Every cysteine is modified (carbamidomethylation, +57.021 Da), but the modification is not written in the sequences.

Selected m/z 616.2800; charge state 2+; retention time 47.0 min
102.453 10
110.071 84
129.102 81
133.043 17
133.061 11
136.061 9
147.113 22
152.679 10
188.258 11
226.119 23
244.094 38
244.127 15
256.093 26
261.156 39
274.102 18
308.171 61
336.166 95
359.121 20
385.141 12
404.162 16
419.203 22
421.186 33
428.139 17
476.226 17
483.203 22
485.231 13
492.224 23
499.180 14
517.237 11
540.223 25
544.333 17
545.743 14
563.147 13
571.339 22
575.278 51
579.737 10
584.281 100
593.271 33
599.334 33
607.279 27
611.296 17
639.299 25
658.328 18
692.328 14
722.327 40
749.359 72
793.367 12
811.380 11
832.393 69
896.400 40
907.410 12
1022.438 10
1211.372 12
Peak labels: 147.113 y_1 +K, 261.156 y_2 +N, 421.186 y_3 +C, 492.224 y_4 +A, 593.271 y_5 +T, 749.359 y_7 +GV, 896.400 y_8 +M(ox), 517.237 y_9^2 +H, 545.743 y_10^2 +G, 336.166 b_3 +(fo)-IGH, 483.203 b_4 +M(ox), 540.223 b_5 +G, 639.299 b_6 +V, 811.380 b_8 +TA, 129.102 y_1-18, 244.127 y_2-17, 404.162 y_3-17, 485.231 y_9-64^2, 419.203 b_4-64, 476.226 b_5-64, 722.327 b_7-18, 793.367 b_8-18, 907.410 b_9-64, 308.171 a_3, 611.296 a_6, 584.281 precursor-64^2, 607.279 precursor-18^2, 110.071 H immonium, 133.043 C(cam) immonium
Plausible peptides:
1. (fo)-IGHM(ox)GVTACNK, probability 90%
Modifications: formylation on the N-terminus and oxidation on M4
Chemical formula: C49H82N16O17S2
Mass error: -2.5 ppm
Backbone bonds with an ion: 10 of 10
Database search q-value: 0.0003
From protein: Alanine--glyoxylate aminotransferase 1 (AGX1, P43567)
Position in protein: 355-365
Neutral mass: 1230.545 Da
Order not shown by the fragments: none

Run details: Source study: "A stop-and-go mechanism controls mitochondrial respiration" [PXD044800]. The biological material was derived from Saccharomyces cerevisiae. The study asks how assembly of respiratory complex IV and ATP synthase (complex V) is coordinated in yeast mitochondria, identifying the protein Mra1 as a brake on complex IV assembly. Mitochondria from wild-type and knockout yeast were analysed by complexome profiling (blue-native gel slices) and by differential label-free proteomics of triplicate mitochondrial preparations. Recorded for this sample: material: mitochondria. Digested with trypsin. MS/MS acquired on Orbitrap Exploris 480.